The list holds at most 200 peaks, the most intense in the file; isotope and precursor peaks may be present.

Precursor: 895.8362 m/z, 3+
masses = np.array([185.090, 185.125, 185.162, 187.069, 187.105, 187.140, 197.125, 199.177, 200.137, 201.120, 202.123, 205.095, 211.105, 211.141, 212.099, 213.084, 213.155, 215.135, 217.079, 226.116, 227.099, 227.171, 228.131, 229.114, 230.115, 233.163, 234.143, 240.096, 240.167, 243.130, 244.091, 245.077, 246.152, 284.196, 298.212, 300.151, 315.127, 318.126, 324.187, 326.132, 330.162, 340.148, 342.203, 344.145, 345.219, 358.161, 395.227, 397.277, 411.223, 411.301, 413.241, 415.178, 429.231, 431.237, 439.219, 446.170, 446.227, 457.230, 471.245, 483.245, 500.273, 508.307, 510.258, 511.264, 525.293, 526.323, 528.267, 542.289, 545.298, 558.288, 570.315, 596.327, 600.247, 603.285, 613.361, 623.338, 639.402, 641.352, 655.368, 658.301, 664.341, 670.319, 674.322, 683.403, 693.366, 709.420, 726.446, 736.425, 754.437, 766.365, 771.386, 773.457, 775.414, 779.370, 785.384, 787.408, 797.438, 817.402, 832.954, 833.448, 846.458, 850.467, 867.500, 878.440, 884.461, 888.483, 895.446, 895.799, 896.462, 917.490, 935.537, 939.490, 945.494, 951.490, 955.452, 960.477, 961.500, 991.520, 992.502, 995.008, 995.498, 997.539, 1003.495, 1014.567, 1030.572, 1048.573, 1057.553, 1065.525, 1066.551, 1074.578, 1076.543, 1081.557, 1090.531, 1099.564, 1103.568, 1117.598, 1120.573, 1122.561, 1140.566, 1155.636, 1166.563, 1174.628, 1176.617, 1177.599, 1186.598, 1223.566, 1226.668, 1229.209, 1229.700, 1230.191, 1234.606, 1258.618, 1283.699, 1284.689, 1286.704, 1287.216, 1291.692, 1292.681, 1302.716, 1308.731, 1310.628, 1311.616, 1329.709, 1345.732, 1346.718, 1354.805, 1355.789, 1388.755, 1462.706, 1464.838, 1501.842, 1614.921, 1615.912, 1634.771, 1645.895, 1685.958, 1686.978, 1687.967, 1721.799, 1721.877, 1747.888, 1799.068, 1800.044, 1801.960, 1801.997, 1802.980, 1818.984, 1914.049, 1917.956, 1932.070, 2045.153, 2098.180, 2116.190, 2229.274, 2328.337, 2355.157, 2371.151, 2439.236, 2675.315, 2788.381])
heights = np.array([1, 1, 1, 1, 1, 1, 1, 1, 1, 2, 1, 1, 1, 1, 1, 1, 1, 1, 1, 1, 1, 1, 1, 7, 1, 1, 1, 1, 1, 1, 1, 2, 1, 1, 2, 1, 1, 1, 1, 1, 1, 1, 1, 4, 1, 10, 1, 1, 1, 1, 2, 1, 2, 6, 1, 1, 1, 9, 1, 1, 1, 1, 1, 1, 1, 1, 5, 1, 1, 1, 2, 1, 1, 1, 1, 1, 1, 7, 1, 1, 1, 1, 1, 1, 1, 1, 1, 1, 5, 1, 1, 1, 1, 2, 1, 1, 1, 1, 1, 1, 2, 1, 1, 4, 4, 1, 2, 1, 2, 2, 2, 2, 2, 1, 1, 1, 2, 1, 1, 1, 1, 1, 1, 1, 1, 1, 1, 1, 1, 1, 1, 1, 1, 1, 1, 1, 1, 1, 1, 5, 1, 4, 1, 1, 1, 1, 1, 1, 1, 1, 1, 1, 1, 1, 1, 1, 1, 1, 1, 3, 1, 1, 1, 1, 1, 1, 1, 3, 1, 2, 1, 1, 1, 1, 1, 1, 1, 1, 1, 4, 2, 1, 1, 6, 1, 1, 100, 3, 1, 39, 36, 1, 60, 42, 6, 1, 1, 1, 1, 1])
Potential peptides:
  LDEVIALLPGAERPTILPLAGDQQR (99%)
Modified residues: none; Calculated mass: 2684.4861 Da; Intensity explained: 75%; Backbone bonds with an ion: 17 of 24; Protein match: ATP phosphoribosyltransferase (hisG, A0A7H8UG21); Residues: 238-262; Protein's organism: Enterobacter cloacae; Order not shown by the fragments: D2-E3, P9-G10, P14-I16, G21-D22, Q23-R25
Peak annotations: 244.091 DQ internal, 245.077 DE internal, 284.196 VIA internal, 298.212 IAL internal, 340.148 b3-H2O+, 342.203 EVI internal, 344.145 DEV internal, 358.161 b3+, 411.301 IALL internal, 413.241 EVIA internal, 431.237 y3+, 439.219 b4-H2O+, 457.230 b4+, 511.264 PGAER internal, 570.315 b5+, 603.285 y5+, 613.361 a6+, 623.338 b6-H2O+, 641.352 b6+, 674.322 y6+, 726.446 a7+, 736.425 b7-H2O+, 754.437 b7+, 787.408 y7+, 797.438 y14++, 832.954 y15++, 884.461 y8+, 997.539 y9+, 1014.567 y19-NH3++, 1286.704 y24++, 1287.216 y24++ M+1, 1291.692 y12-NH3+, 1308.731 y12+, 1464.838 y13+, 1801.960 y17-NH3+, 1818.984 y17+, 1914.049 y18-H2O+, 1932.070 y18+, 2045.153 y19+, 2098.180 y20-H2O+, 2116.190 y20+, 2229.274 y21+, 2328.337 y22+

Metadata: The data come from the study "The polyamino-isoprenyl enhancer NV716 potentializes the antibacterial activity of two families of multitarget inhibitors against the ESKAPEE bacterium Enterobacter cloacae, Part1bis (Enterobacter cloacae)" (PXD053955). The sample material stems from Enterobacter cloacae. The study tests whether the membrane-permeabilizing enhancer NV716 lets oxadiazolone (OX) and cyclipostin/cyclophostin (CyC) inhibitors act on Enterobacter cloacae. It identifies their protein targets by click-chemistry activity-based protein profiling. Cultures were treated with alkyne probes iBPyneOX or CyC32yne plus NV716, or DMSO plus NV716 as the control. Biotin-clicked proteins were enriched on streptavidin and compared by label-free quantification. Cells treated overnight with probe plus NV716 were bead-lysed, clicked to desthiobiotin-PEG3-azide and enriched on streptavidin. Proteins ran briefly into a NuPAGE gel and were trypsin digested. LC-MS/MS ran on a Q Exactive Plus with HCD, label-free quantification. Conditions of this sample: strain: ATCC 23355; material: cell lysate; extract: streptavidin enrichment of click-labelled proteins. The peptides come from proteins digested with trypsin. Instrument: Q Exactive Plus. These are deconvoluted peaks, so an ion of higher charge, the precursor included, can appear at its 1+ m/z.